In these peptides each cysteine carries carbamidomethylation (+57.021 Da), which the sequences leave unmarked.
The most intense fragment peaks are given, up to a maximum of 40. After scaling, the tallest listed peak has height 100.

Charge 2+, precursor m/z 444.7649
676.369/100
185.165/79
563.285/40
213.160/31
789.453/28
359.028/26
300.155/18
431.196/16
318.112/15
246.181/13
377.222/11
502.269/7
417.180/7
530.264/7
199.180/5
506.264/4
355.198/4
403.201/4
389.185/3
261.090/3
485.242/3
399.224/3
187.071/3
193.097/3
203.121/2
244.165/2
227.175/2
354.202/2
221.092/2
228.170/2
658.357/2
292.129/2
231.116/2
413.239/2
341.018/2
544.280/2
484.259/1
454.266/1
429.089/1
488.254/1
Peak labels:
y2 +VK: 246.181
y3 +M: 377.222
y4 +E: 506.264
y5 +G: 563.285
y6 +L: 676.369
y7 +L: 789.453
b2 +VL: 213.160
y2-H2O: 228.170
y4-H2O: 488.254
y6-H2O: 658.357
a2: 185.165
GE internal: 187.071
LL-CO internal: 199.180
MV-CO internal: 203.121
LL internal: 227.175
MV internal: 231.116
EM internal: 261.090
LGE internal: 300.155
GEM internal: 318.112
LLGE internal: 413.239
GEMV internal: 417.180
LGEM internal: 431.196
Candidates, best first:
- VLLGEMVK: confident
PTMs: none
Formula: C40H73N9O11S
Monoisotopic mass: 887.5150 Da
Mass error: +0.2 ppm
Intensity explained: 84%
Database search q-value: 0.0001
From protein: Thioredoxin-like fold domain-containing protein (CTHT_0051560, G0SDF1)
Residues: 303-310
Organism: Chaetomium thermophilum
Precursor neutral mass: 887.515 Da
Residues whose order the peaks leave open: V7-K8

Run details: The sample comes from Thermochaetoides thermophila. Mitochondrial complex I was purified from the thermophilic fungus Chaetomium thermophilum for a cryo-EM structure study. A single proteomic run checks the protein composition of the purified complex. The sample: material: purified mitochondrial complex I. The digestion used trypsin. Instrument = Orbitrap Fusion Lumos; fragmentation = HCD.